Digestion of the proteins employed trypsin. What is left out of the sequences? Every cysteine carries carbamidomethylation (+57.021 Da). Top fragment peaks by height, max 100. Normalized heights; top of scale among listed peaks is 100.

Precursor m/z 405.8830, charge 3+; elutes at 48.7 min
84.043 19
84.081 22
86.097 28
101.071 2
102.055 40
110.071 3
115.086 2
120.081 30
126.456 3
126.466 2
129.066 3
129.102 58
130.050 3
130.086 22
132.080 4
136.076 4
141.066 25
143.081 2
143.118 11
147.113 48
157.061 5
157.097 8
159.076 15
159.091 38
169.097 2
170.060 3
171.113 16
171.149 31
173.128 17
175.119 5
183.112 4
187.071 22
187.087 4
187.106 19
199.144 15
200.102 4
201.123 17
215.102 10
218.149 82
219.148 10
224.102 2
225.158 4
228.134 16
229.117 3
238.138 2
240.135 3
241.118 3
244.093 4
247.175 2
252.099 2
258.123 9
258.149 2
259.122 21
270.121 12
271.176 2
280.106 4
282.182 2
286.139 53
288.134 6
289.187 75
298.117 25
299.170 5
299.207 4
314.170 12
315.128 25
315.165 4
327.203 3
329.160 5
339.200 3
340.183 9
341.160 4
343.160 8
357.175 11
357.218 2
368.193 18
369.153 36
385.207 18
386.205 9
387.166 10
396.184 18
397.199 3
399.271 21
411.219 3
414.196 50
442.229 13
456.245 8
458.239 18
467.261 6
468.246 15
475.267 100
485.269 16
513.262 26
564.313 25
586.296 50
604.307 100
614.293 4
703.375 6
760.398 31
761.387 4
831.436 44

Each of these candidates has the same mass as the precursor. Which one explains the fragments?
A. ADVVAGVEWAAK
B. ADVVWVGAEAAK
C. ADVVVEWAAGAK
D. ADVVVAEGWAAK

(A)
Ion matches (b and y): 14 for A, 7 for B, 6 for C and 9 for D.

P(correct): 0.99
Peak annotations: y4 475.267, y5 604.307, y2 218.149, y3 289.187, y1-H2O 129.102, b3 286.139, y5-H2O 586.296, y1 147.113, y8 831.436, E immonium 102.055, W immonium 159.091, int(EWA-H2O) 369.153, y7 760.398, int(VV-CO) 171.149, b6 513.262, K-NH3 immonium 84.081, b2 187.071, y1-NH3 130.086, E-H2O immonium 84.043, int(DV-CO) 187.106, y4-NH3 458.239, b4 385.207, y2-NH3 201.123, int(VA) 171.113, a6 485.269, int(VAG) 228.134, int(VV) 199.144, a2 159.076, int(DVV) 314.170, int(VA-CO) 143.118, int(AGVE) 357.175, int(EWA) 387.166, int(DV) 215.102, int(WA) 258.123, b5 456.245, int(GV) 157.097, y6 703.375, int(WAA) 329.160, int(VE) 229.117, int(VVAG) 327.203, int(AG) 129.066, int(AA-CO) 115.086, y4++ 238.138, int(AG-CO) 101.071, y3-H2O 271.176, int(AA) 143.081